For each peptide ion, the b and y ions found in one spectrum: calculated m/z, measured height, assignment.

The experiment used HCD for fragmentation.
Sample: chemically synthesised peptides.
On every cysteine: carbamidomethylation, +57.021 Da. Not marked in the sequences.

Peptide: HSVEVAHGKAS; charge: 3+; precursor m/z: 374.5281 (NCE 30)
106.0499 57 y(1)
177.0870 13 y(2)
225.0982 58 b(2)
227.1082 4 b(4)++
250.1348 69 y(5)++
285.6534 19 y(6)++
305.1819 15 y(3)
324.1666 30 b(3)
335.1876 5 y(7)++
362.2034 53 y(4)
380.6905 10 b(7)++
399.7089 6 y(8)++
409.2012 13 b(8)++
449.2431 7 y(9)++
453.2092 100 b(4)
473.2487 17 b(9)++
492.7591 6 y(10)++
499.2623 53 y(5)
508.7672 8 b(10)++
552.2776 46 b(5)
570.2994 28 y(6)
623.3148 33 b(6)
669.3679 11 y(7)
798.4105 16 y(8)

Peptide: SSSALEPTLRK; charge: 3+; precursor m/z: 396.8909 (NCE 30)
147.1128 7 y(1)
175.0713 16 b(2)
303.2139 3 y(2)
307.7029 24 y(5)++
333.1405 2 b(4)
416.2980 6 y(3)
428.7662 5 y(7)++
464.2847 5 y(8)++
507.8008 5 y(9)++
517.3456 12 y(4)
614.3984 100 y(5)
743.4410 23 y(6)
856.5251 10 y(7)
927.5622 1 y(8)

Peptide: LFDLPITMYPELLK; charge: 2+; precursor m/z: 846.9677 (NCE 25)
147.1128 2 y(1)
260.1969 2 y(2)
261.1598 13 b(2)
373.2809 1 y(3)
376.1867 100 b(3)
489.2708 8 b(4)
586.3235 4 b(5)
599.3763 17 y(5)
602.8359 19 y(10)++
659.3780 5 y(11)++
699.4076 1 b(6)
762.4396 10 y(6)
893.4801 7 y(7)
994.5278 18 y(8)
1107.6118 6 y(9)
1204.6646 81 y(10)
1317.7487 3 y(11)
1432.7756 7 y(12)

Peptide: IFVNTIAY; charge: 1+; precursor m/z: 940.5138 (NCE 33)
182.0812 4 y(1)
253.1183 10 y(2)
261.1598 100 b(2)
360.2282 28 b(3)
366.2024 3 y(3)
474.2711 11 b(4)
575.3188 31 b(5)
688.4028 4 b(6)
759.4399 2 b(7)